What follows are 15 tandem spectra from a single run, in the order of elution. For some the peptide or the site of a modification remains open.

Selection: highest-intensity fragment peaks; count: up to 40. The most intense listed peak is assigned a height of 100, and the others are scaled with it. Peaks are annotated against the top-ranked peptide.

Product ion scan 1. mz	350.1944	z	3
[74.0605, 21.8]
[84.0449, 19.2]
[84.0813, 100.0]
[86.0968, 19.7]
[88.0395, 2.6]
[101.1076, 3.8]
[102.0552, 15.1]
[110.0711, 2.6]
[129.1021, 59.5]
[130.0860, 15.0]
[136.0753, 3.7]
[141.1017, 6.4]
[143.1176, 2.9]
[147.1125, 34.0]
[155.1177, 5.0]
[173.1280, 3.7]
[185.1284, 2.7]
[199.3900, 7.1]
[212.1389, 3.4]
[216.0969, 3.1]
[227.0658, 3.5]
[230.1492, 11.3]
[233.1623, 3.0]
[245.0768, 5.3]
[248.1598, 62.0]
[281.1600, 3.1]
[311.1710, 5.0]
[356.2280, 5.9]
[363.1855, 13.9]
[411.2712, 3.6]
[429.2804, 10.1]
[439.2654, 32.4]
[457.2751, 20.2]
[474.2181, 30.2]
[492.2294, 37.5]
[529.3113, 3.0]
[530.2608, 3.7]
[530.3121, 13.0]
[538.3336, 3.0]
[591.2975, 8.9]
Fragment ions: 84.08 Imm-K-NH3, 248.16 y2+, 129.10 y1-H2O+, 492.23 y4+, 147.11 y1+, 439.27 b5-H2O+, 474.22 y4-H2O+, 74.06 y1++, 457.28 b5+, 86.10 Imm-L/I, 84.04 Imm-E-H2O, 102.06 Imm-E, 130.09 y1-NH3+, 363.19 y3+, 230.15 y2-H2O+, 429.28 a5+, 591.30 y5+, 141.10 b3-H2O++, 356.23 b4+, 245.08 internal ED, 101.11 a1+, 227.07 internal ED-H2O, 216.10 internal GGT, 538.33 b6-H2O+, 88.04 Imm-D
Likeliest peptide: KLGGTVEDTK at M+1
P(correct): 99%
Calculated mass: 1046.5608 Da | Cleavages seen: 6 of 9

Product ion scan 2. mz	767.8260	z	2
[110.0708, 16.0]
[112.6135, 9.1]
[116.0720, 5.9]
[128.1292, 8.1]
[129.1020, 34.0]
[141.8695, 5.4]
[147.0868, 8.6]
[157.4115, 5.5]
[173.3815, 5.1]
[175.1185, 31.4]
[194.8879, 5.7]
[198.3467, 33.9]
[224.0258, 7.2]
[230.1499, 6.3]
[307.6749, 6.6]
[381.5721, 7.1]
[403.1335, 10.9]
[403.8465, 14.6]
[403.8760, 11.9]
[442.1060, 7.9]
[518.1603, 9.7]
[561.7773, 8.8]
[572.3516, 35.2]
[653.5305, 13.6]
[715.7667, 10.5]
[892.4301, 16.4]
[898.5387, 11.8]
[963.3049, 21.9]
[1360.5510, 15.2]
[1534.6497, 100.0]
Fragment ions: 1534.65 parent+, 572.35 y5+, 175.12 y1+, 963.30 b8+, 110.07 Imm-H, 403.13 b3+, 518.16 b4+
Likeliest peptide: HQDDENSDANVIR + a sodium ion in place of a proton (+21.982 Da) (site open)
P(correct): 40%
Other contenders: none of these, probability 60%

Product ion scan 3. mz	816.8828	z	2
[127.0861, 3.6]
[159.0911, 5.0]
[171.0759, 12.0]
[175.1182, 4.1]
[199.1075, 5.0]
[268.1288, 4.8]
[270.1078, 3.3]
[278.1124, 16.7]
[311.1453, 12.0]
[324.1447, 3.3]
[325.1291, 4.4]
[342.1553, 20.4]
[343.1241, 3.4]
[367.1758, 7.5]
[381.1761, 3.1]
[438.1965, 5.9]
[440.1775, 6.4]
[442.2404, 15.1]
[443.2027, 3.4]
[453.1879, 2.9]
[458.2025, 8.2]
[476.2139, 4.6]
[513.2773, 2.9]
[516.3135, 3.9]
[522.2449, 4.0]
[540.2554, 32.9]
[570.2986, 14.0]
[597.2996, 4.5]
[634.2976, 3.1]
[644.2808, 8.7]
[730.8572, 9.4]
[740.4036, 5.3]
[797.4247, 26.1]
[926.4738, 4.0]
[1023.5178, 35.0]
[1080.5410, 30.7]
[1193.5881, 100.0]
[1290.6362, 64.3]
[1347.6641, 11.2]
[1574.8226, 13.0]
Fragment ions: 1193.59 y13+, 1290.64 y14+, 1023.52 y11+, 1080.54 y12+, 797.42 y9+, 442.24 y4+, 570.30 y6+, 171.08 internal P(ox)G, 1347.66 y15+, 730.86 y16++, 440.18 b5+, 438.20 internal P(ox)GPP(ox)G, 740.40 y8+, 268.13 internal P(ox)GP, 597.30 y13++, 175.12 y1+, 926.47 y10+, 343.12 b4+, 381.18 internal P(ox)GPP(ox), 513.28 y5+
Likeliest peptide: GDP(ox)GPP(ox)GPEGGIGAP(ox)GPR
P(correct): 70%
Other contenders: none of these, probability 30%

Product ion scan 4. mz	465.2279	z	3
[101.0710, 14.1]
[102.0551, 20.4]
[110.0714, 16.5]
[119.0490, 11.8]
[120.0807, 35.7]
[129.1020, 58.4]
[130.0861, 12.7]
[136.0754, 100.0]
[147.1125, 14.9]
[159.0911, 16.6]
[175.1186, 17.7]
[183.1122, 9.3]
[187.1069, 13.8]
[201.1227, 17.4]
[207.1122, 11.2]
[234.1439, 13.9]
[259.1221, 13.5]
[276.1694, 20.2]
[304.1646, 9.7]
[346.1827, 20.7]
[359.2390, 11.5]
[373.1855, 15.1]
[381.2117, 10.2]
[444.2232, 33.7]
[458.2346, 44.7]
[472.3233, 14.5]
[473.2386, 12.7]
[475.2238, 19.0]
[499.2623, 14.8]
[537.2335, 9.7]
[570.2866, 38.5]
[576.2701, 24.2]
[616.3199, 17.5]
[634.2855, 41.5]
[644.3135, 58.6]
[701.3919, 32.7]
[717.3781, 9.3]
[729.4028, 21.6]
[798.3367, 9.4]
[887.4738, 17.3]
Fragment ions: 129.10 a1+, 120.08 Imm-F, 444.22 b4-H2O+, 576.27 y5+, 346.18 y3+, 102.06 Imm-E, 276.17 a2+, 475.22 y4+, 175.12 y1+, 373.19 b3-H2O+, 101.07 Imm-Q, 304.16 b2+
Likeliest peptide: (cam)-VFSAVEQTEGNR
P(correct): 35%
Other contenders: none of these, probability 65%

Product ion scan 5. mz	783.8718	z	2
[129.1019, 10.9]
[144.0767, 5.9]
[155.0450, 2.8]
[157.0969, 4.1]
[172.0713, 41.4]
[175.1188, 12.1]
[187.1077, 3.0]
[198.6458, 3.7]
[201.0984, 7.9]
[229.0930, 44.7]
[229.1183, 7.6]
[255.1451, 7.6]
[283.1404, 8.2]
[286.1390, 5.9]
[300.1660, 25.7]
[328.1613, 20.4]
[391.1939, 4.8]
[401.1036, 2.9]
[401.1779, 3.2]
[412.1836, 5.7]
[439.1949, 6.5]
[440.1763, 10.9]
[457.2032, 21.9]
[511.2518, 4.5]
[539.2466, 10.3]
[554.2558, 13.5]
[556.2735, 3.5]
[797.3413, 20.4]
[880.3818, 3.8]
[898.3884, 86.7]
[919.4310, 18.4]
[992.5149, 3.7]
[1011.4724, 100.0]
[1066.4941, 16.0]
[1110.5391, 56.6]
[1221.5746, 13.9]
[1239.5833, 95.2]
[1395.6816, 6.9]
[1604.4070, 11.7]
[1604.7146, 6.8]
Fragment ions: 1011.47 y8+, 1239.58 y10+, 898.39 y7+, 1110.54 y9+, 229.09 b3+, 172.07 b2+, 300.17 a4+, 457.20 b5+, 797.34 y6+, 328.16 b4+, 1221.57 y10-H2O+, 554.26 y4+, 175.12 y1+, 129.10 internal GV-CO, 201.10 a3+, 229.12 internal VE, 1395.68 y12+, 439.19 b5-H2O+, 144.08 a2+, 286.14 internal GVE, 391.19 y3+, 157.10 internal GV, 880.38 y7-H2O+, 556.27 b6+
Likeliest peptide: (cam)-GGGVEVITNEYSER
P(correct): 55%
Other contenders: none of these, probability 45%

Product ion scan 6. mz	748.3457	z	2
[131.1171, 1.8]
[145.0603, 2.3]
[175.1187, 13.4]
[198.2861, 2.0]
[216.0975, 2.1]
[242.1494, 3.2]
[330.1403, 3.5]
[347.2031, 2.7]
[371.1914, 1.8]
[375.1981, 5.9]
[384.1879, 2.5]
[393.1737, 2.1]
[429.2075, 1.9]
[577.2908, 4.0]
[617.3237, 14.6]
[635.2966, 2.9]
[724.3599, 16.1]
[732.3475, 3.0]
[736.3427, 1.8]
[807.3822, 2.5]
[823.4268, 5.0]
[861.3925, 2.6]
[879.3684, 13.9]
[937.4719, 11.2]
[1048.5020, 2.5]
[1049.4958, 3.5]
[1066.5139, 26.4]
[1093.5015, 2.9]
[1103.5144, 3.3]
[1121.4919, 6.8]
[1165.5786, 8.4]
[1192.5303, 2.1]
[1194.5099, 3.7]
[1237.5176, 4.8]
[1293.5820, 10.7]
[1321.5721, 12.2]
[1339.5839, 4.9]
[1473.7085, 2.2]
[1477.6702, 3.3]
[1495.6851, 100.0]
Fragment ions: 1495.69 parent+, 617.32 y5+, 879.37 b7+, 175.12 y1+, 1321.57 b11+, 1293.58 a11+, 1121.49 b9+, 375.20 y3+, 1237.52 y10-NH3+, 1103.51 y9+, 242.15 b2+, 732.35 y6+, 635.30 b5+, 1093.50 a9+, 861.39 y7+, 393.17 b3+, 1192.53 b10+
Likeliest peptide: IQELEEDLEAER, carrying a sodium ion in place of a proton (+21.982 Da) at an undetermined site
P(correct): 90%

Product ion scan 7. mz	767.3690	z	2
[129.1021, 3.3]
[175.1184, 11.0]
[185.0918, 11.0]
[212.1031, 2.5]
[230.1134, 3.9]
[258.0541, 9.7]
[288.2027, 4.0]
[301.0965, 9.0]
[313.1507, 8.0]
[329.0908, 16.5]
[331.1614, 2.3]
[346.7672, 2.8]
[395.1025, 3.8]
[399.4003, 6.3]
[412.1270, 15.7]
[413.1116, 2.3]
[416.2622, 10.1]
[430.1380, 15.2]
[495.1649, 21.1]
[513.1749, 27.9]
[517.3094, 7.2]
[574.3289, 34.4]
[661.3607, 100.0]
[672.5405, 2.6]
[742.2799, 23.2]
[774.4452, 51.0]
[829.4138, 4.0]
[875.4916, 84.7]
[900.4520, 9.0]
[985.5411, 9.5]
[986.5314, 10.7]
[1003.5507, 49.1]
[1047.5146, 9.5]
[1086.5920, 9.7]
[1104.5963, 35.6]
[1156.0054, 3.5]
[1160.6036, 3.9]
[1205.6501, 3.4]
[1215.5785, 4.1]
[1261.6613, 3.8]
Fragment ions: 661.36 y7+, 875.49 y9+, 774.45 y8+, 1003.55 y10+, 1104.60 y11+, 574.33 y6+, 513.17 b5-H2O+, 742.28 b7-H2O+, 329.09 b3+, 412.13 b4-H2O+, 430.14 b4+, 175.12 y1+, 986.53 y10-NH3+, 416.26 y4+, 1086.59 y11-H2O+, 258.05 b2+, 985.54 y10-H2O+, 301.10 a3+, 313.15 internal TTQ-H2O, 517.31 y5+, 288.20 y2+, 230.11 internal TQ, 1205.65 y12+, 212.10 internal TQ-H2O, 413.11 b4-NH3+, 331.16 internal TTQ
Likeliest peptide: C(cam)N(-nh3)ATTQTISGTGALR
P(correct): 75%
Other contenders: none of these, probability 25%

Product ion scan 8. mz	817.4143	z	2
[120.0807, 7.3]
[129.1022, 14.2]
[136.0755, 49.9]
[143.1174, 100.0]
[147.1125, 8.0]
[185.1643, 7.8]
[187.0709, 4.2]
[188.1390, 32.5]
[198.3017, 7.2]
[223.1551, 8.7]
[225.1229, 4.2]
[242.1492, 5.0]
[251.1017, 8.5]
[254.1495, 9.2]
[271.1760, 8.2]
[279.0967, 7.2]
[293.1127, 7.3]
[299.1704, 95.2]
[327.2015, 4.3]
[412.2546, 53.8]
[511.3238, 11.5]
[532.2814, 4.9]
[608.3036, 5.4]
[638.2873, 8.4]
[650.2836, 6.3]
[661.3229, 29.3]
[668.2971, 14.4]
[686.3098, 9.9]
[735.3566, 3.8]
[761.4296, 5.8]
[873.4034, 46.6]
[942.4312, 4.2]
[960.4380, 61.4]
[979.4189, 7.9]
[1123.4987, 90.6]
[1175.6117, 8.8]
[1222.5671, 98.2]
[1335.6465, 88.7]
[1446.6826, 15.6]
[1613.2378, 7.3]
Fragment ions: 143.12 a1+, 1222.57 y11+, 299.17 b2+, 1123.50 y10+, 1335.65 y12+, 960.44 y9+, 412.25 b3+, 136.08 Imm-Y, 873.40 y8+, 661.32 y6+, 1446.68 y13-NH3+, 511.32 b4+, 251.10 internal YS, 271.18 a2+, 242.15 internal QI, 532.28 y5+, 942.43 y9-H2O+
Likeliest peptide: (cam)-IQIVYSPDENVSGR
P(correct): 70%
Other contenders: none of these, probability 30%

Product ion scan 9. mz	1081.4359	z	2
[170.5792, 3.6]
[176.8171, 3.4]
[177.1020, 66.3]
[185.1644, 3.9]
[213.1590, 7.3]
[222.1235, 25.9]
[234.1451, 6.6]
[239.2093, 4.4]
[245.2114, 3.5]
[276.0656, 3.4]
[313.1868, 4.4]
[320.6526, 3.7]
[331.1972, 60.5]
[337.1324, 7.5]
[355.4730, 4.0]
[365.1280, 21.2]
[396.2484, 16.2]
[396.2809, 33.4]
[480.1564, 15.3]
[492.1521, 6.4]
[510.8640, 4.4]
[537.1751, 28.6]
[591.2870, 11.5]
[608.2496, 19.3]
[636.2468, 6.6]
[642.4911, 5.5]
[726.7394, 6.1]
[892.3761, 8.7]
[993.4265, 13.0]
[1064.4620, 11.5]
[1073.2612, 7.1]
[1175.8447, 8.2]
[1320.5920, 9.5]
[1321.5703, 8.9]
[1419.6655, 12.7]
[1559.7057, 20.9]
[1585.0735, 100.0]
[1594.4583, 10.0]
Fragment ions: 177.10 a1+, 331.20 y3+, 537.18 b4+, 365.13 b2+, 608.25 a5+, 480.16 b3+, 337.13 a2+, 234.15 y2+, 636.25 b5+, 313.19 y3-H2O+
Likeliest peptide: (cam)-FC(cam)DGVVDC(cam)EDGYDEIPSK
P(correct): 40%
Other contenders: none of these, probability 60%

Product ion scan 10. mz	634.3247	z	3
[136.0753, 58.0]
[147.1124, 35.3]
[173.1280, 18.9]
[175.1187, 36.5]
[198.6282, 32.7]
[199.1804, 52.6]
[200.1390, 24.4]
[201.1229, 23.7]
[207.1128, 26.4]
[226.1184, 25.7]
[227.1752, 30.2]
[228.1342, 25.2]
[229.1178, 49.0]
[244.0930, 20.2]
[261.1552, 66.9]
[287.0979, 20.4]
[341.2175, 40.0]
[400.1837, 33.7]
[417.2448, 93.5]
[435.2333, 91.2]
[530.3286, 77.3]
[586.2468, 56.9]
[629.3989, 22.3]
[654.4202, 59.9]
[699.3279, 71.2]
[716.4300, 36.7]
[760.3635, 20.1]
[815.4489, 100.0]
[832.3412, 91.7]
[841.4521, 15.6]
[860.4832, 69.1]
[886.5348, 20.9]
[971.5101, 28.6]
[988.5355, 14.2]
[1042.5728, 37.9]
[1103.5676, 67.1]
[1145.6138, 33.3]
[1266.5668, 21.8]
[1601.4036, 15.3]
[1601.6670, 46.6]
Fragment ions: 417.24 y4+, 530.33 y5+, 699.33 b7+, 860.48 y9+, 1103.57 y11+, 261.16 y2+, 586.25 b6+, 229.12 b2+, 716.43 y7+, 147.11 y1+, 400.18 internal N(deam)GNI, 971.51 y10-NH3+, 228.13 internal NI, 200.14 internal NI-CO, 201.12 a2+, 629.40 y6+, 287.10 internal N(deam)GN, 244.09 internal DQ, 988.54 y10+
Likeliest peptide: IDAN(deam)GNIVDQGSSVLGVNK
P(correct): 80%
Other contenders: IDANGN(deam)IVDQGSSVLGVNK, probability 20%
The doubt is over which residue is modified.

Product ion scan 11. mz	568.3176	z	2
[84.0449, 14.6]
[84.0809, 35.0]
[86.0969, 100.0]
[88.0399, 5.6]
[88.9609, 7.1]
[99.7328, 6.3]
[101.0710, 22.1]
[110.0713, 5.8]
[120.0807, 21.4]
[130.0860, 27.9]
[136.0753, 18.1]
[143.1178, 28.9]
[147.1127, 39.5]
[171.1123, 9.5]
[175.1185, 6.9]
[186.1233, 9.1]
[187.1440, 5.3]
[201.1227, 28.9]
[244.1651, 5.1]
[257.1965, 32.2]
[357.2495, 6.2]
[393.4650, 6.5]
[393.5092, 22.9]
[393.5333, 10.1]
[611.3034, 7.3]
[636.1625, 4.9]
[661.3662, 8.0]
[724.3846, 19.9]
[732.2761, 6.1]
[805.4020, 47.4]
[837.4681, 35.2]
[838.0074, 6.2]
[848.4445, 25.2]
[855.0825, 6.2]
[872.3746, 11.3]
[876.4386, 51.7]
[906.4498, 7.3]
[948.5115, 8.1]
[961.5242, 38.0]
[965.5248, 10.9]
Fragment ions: 86.10 Imm-L/I, 876.44 b8+, 805.40 b7+, 147.11 y1+, 837.47 y7+, 84.08 Imm-K-NH3, 143.12 a2+, 130.09 y1-NH3+, 848.44 a8+, 101.07 Imm-Q, 724.38 y6+, 84.04 Imm-E-H2O, 965.52 y8+, 171.11 b2+, 611.30 y5+
Likeliest peptide: GLQLLEEAIK plus a sodium ion in place of a proton (+21.982 Da), site not determined
P(correct): 90%

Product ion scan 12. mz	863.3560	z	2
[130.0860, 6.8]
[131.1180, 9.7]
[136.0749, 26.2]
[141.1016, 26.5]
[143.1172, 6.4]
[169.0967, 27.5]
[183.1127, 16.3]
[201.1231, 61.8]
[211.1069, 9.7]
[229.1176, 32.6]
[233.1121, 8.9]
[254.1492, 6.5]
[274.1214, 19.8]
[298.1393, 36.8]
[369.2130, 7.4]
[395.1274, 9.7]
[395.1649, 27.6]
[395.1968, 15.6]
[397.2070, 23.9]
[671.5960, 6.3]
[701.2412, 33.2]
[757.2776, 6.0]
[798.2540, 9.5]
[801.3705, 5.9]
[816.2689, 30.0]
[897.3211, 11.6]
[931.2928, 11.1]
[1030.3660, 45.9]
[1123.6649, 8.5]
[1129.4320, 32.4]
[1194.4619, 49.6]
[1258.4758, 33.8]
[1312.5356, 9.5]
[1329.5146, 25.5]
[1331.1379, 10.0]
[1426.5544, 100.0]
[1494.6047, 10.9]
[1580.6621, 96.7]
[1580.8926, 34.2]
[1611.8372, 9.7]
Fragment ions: 1426.55 y13+, 201.12 a2+, 1030.37 y9+, 298.14 internal PAE, 1258.48 y11+, 701.24 y6+, 229.12 b2+, 1129.43 y10+, 816.27 y7+, 169.10 internal AP, 141.10 internal AP-CO, 1329.51 y12+, 397.21 b4+, 931.29 y8+, 211.11 b2-H2O+, 798.25 y7-H2O+, 233.11 y2+, 369.21 a4+
Likeliest peptide: EVAPAEVVDDGMEEVD with a sodium ion in place of a proton (+21.982 Da) (unlocalised)
P(correct): 90%

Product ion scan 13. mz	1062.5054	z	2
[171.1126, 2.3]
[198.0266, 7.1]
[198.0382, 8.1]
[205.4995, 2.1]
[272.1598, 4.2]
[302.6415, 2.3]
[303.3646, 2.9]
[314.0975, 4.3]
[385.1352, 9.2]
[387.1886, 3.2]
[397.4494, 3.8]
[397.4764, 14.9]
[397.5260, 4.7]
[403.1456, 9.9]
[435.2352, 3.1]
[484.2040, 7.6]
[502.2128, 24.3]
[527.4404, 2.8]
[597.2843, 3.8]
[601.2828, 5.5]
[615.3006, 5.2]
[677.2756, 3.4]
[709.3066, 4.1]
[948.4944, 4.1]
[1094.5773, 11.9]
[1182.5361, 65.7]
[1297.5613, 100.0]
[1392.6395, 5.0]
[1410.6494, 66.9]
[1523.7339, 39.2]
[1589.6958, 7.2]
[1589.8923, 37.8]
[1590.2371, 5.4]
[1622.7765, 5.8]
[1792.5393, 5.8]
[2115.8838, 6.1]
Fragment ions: 1297.56 y11+, 1410.65 y12+, 1182.54 y10+, 1523.73 y13+, 502.21 b5+, 403.15 internal DDTA, 484.20 b5-H2O+, 601.28 b6+, 1392.64 y12-H2O+, 272.16 internal TAV, 709.31 y5+, 387.19 internal DTAV, 435.24 y3+, 171.11 internal AV
Likeliest peptide: VDDTAVIIN(deam)GTALMC(cam)NPYR
P(correct): 90%
Calculated mass: 2123.0027 Da | Cleavages seen: 7 of 18

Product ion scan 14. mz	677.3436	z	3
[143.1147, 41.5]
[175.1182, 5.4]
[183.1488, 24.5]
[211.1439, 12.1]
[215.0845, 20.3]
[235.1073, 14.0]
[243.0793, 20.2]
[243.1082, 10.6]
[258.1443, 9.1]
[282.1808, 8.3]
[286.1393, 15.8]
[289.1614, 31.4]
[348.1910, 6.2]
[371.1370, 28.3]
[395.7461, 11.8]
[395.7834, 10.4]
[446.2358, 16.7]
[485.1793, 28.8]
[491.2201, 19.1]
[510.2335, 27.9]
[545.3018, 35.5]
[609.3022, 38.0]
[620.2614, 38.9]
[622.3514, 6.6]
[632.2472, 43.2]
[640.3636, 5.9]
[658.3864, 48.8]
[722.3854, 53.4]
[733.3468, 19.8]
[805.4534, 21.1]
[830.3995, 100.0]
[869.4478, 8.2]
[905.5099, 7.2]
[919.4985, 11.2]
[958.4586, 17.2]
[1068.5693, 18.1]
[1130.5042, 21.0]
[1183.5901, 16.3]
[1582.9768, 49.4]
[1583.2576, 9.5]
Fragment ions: 830.40 y7+, 620.26 y5+, 289.16 y2+, 1130.50 y11+, 733.35 y6+, 491.22 y4+, 958.46 y9+, 1183.59 b13-NH3+, 258.14 internal GLS, 282.18 internal PIA, 622.35 b7-H2O+, 640.36 b7+, 175.12 y1+
Likeliest peptide: TGLSPIAIFGN(deam)GAPIESDNR
P(correct): 90%
Calculated mass: 2029.0116 Da | Cleavages seen: 9 of 19

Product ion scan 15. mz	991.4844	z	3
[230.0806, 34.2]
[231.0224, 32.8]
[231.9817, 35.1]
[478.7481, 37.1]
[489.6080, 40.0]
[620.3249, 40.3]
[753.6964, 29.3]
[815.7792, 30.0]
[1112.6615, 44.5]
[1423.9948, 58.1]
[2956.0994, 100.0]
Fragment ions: 1112.66 y9+, 230.08 b2+
Likeliest peptide: DNTQEVNDIVQNDEMNNIQLVELRK at M+1
P(correct): 55%
Other contenders: none of these, probability 45%

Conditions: The sample material stems from Schistosoma mansoni. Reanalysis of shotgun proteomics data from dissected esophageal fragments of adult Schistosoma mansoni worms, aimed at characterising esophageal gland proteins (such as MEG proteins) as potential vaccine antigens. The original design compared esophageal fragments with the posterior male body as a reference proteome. Experimental condition: material: esophageal fragment of adult worm; time: adult, 45 days after mouse infection. Peptides were generated by digestion with trypsin. These spectra were measured on Q Exactive HF.